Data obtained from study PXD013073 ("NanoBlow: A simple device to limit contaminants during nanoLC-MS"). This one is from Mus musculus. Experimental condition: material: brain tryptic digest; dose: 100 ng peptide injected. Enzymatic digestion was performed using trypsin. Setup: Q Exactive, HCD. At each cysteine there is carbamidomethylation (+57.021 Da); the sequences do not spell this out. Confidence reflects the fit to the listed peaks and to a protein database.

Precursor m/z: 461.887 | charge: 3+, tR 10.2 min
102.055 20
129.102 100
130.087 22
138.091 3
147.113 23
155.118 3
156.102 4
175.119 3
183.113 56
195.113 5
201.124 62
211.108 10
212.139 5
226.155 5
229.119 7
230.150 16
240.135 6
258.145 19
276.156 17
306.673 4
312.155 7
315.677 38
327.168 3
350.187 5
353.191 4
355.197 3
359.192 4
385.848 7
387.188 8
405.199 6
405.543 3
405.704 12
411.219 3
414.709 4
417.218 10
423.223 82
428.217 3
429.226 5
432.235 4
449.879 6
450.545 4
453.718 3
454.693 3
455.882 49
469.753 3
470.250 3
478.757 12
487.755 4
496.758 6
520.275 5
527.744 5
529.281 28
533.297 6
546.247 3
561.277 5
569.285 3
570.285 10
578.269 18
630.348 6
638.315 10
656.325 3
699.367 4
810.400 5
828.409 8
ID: EVTKES(+79.97)PKEEK (fairly high)
Formula: C55H95N14O25P | Cleavages seen: 7 of 10 | From protein: Neurofilament medium polypeptide (Nefm, P08553) | Position in protein: 640-650 | Order not shown by the fragments: E1-V2, K4-S6
Identified fragments:
m/z 102.055: a(1)
m/z 129.102: y(1)-H2O
m/z 130.087: y(1)-NH3
m/z 147.113: y(1)
m/z 201.124: a(2)
m/z 211.108: b(2)-H2O
m/z 212.139: int. TK-H2O
m/z 226.155: int. PK
m/z 229.119: b(2)
m/z 230.150: int. TK
m/z 258.145: y(2)-H2O
m/z 276.156: y(2)
m/z 306.673: y(5)-H2O²⁺
m/z 312.155: b(3)-H2O
m/z 315.677: y(5)²⁺
m/z 350.187: y(6)-H3PO4²⁺
m/z 355.197: int. PKE
m/z 359.192: int. TKE
m/z 385.848: y(9)³⁺
m/z 387.188: y(3)-H2O
m/z 405.199: y(3)
m/z 414.709: y(7)-H3PO4²⁺
m/z 429.226: precursor-H3PO4³⁺
m/z 454.693: y(7)-H2O²⁺
m/z 455.882: precursor-H2O³⁺
m/z 478.757: y(8)-H3PO4²⁺
m/z 527.744: y(8)²⁺
m/z 529.281: y(9)-H3PO4²⁺
m/z 533.297: y(4)
m/z 578.269: y(9)²⁺
m/z 630.348: y(5)
m/z 656.325: b(6)-H3PO4
m/z 699.367: y(6)-H3PO4
m/z 828.409: y(7)-H3PO4